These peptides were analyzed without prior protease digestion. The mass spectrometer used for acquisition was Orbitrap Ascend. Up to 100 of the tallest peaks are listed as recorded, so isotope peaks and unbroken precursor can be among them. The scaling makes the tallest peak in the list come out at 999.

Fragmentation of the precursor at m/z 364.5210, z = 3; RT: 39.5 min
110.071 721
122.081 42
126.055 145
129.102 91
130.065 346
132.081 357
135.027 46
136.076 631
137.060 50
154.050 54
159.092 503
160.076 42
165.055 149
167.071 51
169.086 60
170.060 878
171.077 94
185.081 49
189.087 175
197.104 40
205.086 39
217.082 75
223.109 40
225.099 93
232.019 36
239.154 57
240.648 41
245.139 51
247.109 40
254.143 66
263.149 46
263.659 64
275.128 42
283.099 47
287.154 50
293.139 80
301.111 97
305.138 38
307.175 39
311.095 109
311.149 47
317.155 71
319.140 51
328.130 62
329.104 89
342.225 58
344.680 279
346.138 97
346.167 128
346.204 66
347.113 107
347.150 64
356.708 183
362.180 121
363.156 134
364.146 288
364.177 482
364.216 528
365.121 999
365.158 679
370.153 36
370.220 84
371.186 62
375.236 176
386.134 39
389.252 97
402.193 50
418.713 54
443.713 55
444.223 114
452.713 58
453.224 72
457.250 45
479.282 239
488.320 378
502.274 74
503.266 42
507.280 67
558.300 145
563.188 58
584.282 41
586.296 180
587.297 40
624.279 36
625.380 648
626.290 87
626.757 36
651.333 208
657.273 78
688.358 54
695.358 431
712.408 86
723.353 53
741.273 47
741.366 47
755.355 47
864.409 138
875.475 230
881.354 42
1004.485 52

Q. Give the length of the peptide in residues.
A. It contains 9 residues.

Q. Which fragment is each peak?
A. 110.07 imm H | 136.08 imm Y | 189.09 a(2) | 217.08 b(2) | 356.71 y(6)^2+ | 375.24 y(3) | 488.32 y(4) | 625.38 y(5) | 712.41 y(6) | 875.48 y(7)

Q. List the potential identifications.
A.
- SEYSHLTRV (0.90)
- DYTSHLRSL (0.10)
Another sequence also explains some of the peaks.

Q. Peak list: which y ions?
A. y3, y4, y5, y6 and y7.